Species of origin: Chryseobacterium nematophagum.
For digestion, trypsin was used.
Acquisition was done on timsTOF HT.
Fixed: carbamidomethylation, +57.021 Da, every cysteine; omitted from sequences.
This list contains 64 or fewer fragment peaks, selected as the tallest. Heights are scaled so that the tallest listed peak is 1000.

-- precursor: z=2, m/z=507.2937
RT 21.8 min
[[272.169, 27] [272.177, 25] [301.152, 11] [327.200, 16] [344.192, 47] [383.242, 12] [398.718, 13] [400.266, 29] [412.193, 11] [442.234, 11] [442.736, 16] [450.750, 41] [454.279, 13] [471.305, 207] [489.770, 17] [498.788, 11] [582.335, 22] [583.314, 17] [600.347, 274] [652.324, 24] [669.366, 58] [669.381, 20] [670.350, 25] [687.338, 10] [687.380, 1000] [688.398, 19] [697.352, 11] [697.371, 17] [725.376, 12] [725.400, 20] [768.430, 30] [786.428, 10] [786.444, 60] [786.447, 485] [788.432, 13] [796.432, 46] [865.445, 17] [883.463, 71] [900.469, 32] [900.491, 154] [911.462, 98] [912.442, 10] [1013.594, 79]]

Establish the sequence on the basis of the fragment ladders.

A neutral mass of 1012.573 Da follows from the precursor at m/z 507.2937 with charge 2+.

y ions, from the C-terminus, starting at water plus a proton (19.018):
y2 272.169: +253.151 = possibly P + R
y3 400.266: +128.097 = K
y4 471.305: +71.039 = A
y5 600.347: +129.042 = E
y6 687.380: +87.033 = S
y7 786.447: +99.067 = V
y8 900.491: +114.044 = N
End of the y ladder to MH+: 113.09 = L/I

Putting the steps together: LNVSEAK<253.151>. This is not a full sequence. Leu and Ile weigh the same, so both are written L.

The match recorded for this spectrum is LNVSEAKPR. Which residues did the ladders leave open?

253.151 Da is PR, whose residues add up to 253.154.
The peptide's calculated mass is 1012.567 Da.

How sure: 0.99
Explained peaks: 272.169 = y2; 400.266 = y3; 471.305 = y4; 600.347 = y5; 687.380 = y6; 344.192 = y6^2; 786.447 = y7; 900.491 = y8; 450.750 = y8^2; 327.200 = b3; 383.242 = y3-NH3; 454.279 = y4-NH3; 582.335 = y5-H2O; 583.314 = y5-NH3; 669.366 = y6-H2O; 670.350 = y6-NH3; 768.430 = y7-H2O; 883.463 = y8-NH3; 442.234 = y8-NH3^2; 725.376 = b7-NH3; 301.152 = int. NVS